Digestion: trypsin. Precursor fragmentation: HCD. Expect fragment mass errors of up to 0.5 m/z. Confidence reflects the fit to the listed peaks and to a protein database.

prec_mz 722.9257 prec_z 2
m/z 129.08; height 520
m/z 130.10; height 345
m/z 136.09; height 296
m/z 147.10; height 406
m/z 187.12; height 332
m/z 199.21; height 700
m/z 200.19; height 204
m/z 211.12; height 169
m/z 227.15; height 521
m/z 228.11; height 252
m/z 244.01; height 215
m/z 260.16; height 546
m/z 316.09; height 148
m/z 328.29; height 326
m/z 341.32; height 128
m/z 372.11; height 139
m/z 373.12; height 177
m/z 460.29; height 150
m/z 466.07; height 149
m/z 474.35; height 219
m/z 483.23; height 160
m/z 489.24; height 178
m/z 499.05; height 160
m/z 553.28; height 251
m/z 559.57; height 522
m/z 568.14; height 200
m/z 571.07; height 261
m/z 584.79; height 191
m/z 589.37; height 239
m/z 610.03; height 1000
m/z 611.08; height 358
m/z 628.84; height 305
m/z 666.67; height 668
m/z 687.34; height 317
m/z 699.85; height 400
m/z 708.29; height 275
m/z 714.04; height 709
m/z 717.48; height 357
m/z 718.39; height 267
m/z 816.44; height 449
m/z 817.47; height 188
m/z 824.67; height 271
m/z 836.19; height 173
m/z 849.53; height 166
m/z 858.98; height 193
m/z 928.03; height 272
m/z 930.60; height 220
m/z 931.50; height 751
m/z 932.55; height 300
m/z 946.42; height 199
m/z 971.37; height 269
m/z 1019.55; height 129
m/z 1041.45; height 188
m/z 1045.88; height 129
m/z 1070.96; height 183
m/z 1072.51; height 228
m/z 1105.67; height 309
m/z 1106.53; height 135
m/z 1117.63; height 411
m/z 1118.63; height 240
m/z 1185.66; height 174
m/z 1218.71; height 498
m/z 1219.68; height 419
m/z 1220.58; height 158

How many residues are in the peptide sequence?
The peptide is 12 residues long.

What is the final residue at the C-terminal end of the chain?
K, that is, lysine.

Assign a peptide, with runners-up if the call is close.
1. LLTWDVKDTLIK 99%

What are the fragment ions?
129.08 [y1-H2O], 147.10 [y1], 199.21 [a2], 227.15 [b2], 260.16 [y2], 328.29 [b3], 373.12 [y3], 474.35 [y4], 559.57 [y9^2], 589.37 [y5], 610.03 [y10^2], 666.67 [y11^2], 714.04 [precursor-H2O^2], 717.48 [y6], 816.44 [y7], 817.47 [y7 13C], 931.50 [y8], 932.55 [y8 13C], 971.37 [b8], 1072.51 [b9], 1117.63 [y9], 1118.63 [y9 13C], 1185.66 [b10], 1218.71 [y10], 1219.68 [y10 13C]

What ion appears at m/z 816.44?
The ion y7 accounts for m/z 816.44: the last 7 residues (VKDTLIK), charge 1+.

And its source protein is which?
Haloacid dehalogenase-like hydrolase domain-containing protein 3 (Hdhd3, Q9CYW4), residues 9 to 20.